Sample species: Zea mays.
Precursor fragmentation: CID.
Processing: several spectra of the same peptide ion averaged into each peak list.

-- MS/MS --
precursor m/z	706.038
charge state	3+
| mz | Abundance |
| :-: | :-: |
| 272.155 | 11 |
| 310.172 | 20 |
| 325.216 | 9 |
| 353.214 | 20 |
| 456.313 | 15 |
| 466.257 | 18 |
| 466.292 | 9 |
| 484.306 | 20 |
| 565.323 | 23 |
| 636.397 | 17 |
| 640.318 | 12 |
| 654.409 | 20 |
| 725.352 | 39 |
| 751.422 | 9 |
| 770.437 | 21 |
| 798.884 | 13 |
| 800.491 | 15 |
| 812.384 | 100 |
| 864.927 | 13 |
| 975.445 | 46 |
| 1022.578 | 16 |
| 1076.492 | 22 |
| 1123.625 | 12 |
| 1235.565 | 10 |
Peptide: LGTVIGIDLGTTYSC[+57.0215]VGVYK
Match probability: 99%
Modifications: carbamidomethylation on C15 | Formula: C95H154N22O30S | Monoisotopic mass: 2115.0922 Da | Bond coverage: 10 of 19
Fragment assignments: [(272.155, "b3"), (310.172, "y2"), (353.214, "b4-H2O"), (456.313, "a5"), (466.257, "y4"), (466.292, "b5-H2O"), (484.306, "b5"), (565.323, "y5"), (636.397, "b7-H2O"), (654.409, "b7"), (725.352, "y6"), (751.422, "b8-H2O"), (812.384, "y7"), (864.927, "y16-NH3++"), (975.445, "y8"), (1022.578, "b11-H2O"), (1076.492, "y9"), (1123.625, "b12-H2O")]